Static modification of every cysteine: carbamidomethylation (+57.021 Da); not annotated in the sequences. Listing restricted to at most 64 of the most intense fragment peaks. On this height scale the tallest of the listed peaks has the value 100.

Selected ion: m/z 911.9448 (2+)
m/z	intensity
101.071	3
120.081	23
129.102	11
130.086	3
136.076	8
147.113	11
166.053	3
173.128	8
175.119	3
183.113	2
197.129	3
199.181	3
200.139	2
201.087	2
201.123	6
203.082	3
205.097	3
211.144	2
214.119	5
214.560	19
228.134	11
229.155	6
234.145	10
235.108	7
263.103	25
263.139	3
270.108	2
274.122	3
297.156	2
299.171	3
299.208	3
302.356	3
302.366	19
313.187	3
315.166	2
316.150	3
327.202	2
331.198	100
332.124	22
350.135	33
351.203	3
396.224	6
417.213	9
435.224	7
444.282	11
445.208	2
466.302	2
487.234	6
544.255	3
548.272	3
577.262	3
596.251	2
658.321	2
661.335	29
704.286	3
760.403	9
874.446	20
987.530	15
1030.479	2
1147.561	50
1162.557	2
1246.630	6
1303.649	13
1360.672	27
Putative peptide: FDSLGGVCLNVGCIPSK
P(correct): 0.99
Lower-ranked matches: none close
Theoretical neutral mass: 1821.8753 Da
Precursor error: -0.2 ppm
Explained intensity: 79%
Bonds covered: 14 of 16
From protein: Dihydrolipoyl dehydrogenase (lpdA, A0AAN5R582)
Organism: Legionella pneumophila
Observed mass: 1821.875 Da
Annotated peaks: imm. F at 120.081; y(1)-H2O at 129.102; y(1)-NH3 at 130.086; y(1) at 147.113; internal-SL-CO at 173.128; internal-SL-H2O at 183.113; internal-LN-CO at 200.139; internal-SL at 201.123; internal-IP at 211.144; internal-NV at 214.119; internal-LN at 228.134; y(2) at 234.145; a(2) at 235.108; b(2) at 263.103; internal-CL at 274.122; y(3)-H2O at 313.187; internal-SLGG at 315.166; internal-DSL at 316.150; internal-LNV at 327.202; y(3) at 331.198; b(3)-H2O at 332.124; b(3) at 350.135; y(4) at 444.282; b(4)-H2O at 445.208; internal-VCLN at 487.234; b(6) at 577.262; b(7)-H2O at 658.321; y(6) at 661.335; y(7) at 760.403; y(8) at 874.446; y(9) at 987.530; y(10) at 1147.561; b(11) at 1162.557; y(11) at 1246.630; y(12) at 1303.649; y(13) at 1360.672

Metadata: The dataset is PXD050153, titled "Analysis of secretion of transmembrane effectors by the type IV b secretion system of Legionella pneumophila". Organism of origin: Legionella pneumophila. Protein cleavage by trypsin. Mass spectrometer: Q Exactive. Fragmentation method: HCD.